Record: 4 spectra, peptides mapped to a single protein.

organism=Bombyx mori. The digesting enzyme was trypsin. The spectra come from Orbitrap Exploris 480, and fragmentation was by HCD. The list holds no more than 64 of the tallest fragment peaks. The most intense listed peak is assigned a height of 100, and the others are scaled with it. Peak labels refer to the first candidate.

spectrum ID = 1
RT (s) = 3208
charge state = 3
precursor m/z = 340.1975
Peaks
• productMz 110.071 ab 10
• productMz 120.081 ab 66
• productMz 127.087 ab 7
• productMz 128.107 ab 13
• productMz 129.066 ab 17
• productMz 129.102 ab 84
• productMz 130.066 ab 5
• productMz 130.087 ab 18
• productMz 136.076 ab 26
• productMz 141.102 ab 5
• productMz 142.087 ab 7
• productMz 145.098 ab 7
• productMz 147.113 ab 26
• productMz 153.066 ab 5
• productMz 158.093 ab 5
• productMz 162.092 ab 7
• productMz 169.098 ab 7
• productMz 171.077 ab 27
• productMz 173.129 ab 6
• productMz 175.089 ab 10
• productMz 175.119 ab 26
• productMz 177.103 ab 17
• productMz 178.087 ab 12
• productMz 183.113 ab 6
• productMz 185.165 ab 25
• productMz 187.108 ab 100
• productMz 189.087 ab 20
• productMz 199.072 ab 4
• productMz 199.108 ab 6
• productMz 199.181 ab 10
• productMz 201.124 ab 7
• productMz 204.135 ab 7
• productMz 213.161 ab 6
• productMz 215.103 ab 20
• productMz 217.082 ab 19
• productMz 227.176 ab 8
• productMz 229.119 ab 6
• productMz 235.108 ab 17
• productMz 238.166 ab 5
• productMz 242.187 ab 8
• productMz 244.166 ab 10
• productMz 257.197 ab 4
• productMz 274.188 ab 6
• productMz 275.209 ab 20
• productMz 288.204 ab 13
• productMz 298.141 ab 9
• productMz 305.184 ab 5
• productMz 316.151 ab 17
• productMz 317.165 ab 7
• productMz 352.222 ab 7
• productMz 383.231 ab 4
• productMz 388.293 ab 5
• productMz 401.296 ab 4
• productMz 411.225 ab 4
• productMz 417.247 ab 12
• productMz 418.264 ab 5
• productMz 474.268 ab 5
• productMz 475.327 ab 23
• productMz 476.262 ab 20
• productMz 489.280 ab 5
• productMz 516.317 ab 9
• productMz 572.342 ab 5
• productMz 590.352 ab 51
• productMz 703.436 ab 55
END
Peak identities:
- 147.11: y1
- 275.21: y2
- 388.29: y3
- 475.33: y4
- 238.17: y4 2+
- 590.35: y5
- 703.44: y6
- 352.22: y6 2+
- 217.08: b2
- 316.15: b3
- 129.10: y1-H2O
- 130.09: y1-NH3
- 257.20: y2-H2O
- 572.34: y5-H2O
- 199.07: b2-H2O
- 298.14: b3-H2O
- 411.23: b4-H2O
- 189.09: a2
Rank 1: TDVLDSLKK [almost certain]

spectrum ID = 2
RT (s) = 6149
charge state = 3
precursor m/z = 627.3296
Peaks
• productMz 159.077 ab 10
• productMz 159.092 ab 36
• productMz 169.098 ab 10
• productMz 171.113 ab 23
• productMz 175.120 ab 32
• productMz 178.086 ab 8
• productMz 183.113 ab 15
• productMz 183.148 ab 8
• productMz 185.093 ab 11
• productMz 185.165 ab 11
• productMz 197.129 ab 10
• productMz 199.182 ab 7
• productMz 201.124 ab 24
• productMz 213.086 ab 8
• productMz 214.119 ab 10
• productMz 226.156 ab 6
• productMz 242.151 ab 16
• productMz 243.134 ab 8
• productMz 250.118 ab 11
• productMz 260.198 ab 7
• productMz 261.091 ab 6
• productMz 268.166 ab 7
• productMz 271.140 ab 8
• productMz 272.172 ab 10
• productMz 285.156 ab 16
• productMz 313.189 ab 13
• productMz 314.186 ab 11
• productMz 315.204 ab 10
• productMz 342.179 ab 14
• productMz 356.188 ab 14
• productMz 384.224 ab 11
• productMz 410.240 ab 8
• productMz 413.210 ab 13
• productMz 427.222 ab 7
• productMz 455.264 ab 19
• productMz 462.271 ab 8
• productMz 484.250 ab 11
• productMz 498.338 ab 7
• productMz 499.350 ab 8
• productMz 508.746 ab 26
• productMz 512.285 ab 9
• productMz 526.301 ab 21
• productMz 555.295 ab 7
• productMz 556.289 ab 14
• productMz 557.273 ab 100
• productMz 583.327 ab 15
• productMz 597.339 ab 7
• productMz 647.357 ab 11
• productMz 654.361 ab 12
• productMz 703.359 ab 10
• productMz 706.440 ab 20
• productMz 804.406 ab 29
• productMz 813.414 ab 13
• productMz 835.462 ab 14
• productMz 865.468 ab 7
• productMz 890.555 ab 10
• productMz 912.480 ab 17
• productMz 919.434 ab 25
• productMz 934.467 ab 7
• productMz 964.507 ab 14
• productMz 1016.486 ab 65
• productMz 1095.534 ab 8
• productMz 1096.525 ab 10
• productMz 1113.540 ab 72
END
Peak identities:
- 175.12: y1
- 556.29: y4
- 703.36: y5
- 804.41: y6
- 919.43: y7
- 1016.49: y8
- 508.75: y8 2+
- 1113.54: y9
- 557.27: y9 2+
- 171.11: b2
- 242.15: b3
- 313.19: b4
- 384.22: b5
- 455.26: b6
- 526.30: b7
- 597.34: b8
- 654.36: b9
- 1095.53: y9-H2O
- 185.09: int. PD-CO
- 213.09: int. PD
- 214.12: int. AAA
- 268.17: int. GIP
- 271.14: int. AAAG
- 285.16: int. AAAA
Rank 1: AVAAAAAAGIPPDTFYAFR [almost certain]

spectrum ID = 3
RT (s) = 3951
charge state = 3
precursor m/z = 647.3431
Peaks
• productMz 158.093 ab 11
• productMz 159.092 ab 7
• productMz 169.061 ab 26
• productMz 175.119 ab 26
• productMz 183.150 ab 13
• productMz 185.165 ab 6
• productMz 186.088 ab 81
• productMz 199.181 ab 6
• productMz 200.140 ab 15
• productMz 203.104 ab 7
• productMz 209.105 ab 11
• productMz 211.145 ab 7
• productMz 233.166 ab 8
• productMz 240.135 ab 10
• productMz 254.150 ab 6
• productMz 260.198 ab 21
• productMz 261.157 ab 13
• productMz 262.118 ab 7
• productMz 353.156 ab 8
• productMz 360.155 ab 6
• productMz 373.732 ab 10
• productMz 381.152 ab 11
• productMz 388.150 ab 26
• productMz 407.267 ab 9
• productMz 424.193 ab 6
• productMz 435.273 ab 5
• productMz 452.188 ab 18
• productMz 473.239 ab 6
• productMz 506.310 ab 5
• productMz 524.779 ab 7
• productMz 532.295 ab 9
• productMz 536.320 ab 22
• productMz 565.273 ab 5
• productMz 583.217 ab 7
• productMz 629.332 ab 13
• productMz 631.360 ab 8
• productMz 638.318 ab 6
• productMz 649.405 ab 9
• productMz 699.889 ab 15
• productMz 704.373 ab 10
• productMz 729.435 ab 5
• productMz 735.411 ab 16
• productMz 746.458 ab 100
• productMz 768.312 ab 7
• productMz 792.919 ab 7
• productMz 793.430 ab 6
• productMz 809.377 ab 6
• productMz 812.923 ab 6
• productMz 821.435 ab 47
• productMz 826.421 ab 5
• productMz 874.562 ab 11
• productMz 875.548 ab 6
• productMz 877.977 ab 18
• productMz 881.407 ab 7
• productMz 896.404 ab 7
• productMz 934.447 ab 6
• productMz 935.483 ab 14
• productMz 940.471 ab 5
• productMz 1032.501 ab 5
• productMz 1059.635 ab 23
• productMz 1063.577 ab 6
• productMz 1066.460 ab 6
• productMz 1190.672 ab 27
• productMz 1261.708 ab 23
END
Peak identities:
- 175.12: y1
- 435.27: y3
- 536.32: y4
- 649.41: y5
- 746.46: y6
- 373.73: y6 2+
- 874.56: y7
- 1059.64: y9
- 1190.67: y10
- 1261.71: y11
- 631.36: y11 2+
- 699.89: y12 2+
- 735.41: y13 2+
- 792.92: y14 2+
- 821.44: y15 2+
- 877.98: y16 2+
- 186.09: b2
- 729.44: y6-NH3
- 812.92: y15-NH3 2+
- 169.06: b2-NH3
- 158.09: a2
- 183.15: int. PI-CO
- 209.11: int. AH
- 211.15: int. PI
- 381.15: int. GDAH
Rank 1: ANIGDAHAMGQKPITFIR [almost certain]

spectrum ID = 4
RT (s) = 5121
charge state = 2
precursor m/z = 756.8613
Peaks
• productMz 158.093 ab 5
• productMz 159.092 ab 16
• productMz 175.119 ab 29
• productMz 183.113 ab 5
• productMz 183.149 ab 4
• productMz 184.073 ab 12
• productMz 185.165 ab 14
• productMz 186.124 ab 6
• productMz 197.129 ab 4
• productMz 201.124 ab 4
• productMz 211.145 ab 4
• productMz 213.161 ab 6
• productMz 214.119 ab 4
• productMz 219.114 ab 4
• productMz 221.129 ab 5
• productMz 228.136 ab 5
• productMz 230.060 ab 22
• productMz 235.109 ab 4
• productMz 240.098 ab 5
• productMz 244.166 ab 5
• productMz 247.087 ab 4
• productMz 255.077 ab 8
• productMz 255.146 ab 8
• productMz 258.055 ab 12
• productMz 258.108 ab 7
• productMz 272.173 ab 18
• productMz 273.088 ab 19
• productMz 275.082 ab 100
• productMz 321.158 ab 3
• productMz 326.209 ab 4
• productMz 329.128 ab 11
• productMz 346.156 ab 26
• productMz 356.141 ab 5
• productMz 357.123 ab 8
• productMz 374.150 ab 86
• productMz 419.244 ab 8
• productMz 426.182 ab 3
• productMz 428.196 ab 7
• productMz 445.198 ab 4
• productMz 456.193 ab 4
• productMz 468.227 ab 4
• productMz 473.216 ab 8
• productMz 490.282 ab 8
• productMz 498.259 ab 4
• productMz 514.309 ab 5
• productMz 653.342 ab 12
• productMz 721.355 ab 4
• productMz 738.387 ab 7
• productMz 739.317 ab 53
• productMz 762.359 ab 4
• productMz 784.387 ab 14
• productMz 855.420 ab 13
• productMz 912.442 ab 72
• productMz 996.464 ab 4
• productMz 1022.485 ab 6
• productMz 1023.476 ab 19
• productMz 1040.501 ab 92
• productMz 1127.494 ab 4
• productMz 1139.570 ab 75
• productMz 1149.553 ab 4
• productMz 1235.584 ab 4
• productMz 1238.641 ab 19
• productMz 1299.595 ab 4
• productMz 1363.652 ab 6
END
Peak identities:
- 175.12: y1
- 272.17: y2
- 419.24: y3
- 490.28: y4
- 653.34: y5
- 784.39: y6
- 855.42: y7
- 912.44: y8
- 1040.50: y9
- 1139.57: y10
- 1238.64: y11
- 275.08: b2
- 374.15: b3
- 473.22: b4
- 158.09: y1-NH3
- 255.15: y2-NH3
- 1023.48: y9-NH3
- 258.06: b2-NH3
- 356.14: b3-H2O
- 357.12: b3-NH3
- 456.19: b4-NH3
- 247.09: a2
- 346.16: a3
- 186.12: int. NV-CO
- 214.12: int. NV
- 219.11: int. AF
- 228.14: int. VQ
- 235.11: int. YA
Rank 1: C[+57.0215]NVVQGAMYAFPR [almost certain]

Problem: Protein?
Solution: alanine transaminase (A0A8R2LY49).

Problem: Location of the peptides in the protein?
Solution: ANIGDAHAMGQKPITFIR (87-104), TDVLDSLKK (399-407), CNVVQGAMYAFPR (424-436), AVAAAAAAGIPPDTFYAFR (443-461).

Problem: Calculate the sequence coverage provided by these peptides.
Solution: Coverage: 59 of 516 residues, 11%.